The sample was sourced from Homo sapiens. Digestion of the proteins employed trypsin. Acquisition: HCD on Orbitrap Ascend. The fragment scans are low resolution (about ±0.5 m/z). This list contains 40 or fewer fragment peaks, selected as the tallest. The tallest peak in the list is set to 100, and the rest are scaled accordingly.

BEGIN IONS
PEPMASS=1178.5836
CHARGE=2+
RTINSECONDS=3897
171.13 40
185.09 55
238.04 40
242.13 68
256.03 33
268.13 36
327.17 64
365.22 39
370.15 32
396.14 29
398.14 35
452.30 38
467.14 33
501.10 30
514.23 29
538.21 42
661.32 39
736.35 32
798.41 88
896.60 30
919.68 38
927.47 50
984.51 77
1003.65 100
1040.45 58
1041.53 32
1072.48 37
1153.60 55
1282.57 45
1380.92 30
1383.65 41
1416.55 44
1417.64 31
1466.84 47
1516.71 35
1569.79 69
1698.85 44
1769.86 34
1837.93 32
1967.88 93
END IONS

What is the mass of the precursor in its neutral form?
Evaluating 2 × (m/z − 1.00728) gives 2355.153 Da.

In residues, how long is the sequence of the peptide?
The peptide is 21 residues long.

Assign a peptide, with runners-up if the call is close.
GIAFPTSISVNNC[+57.0215]VC[+57.0215]HFSPLK[+8.0142]
Match confidence: 0.99

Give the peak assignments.
b2 at 171.13, b3 at 242.13, y2 at 268.13, y3 at 365.22, y4 at 452.30, y6 at 736.35, y7 at 896.60, y17²⁺ at 984.51, y11 at 1383.65, y13 at 1569.79, y15 at 1769.86, y17 at 1967.88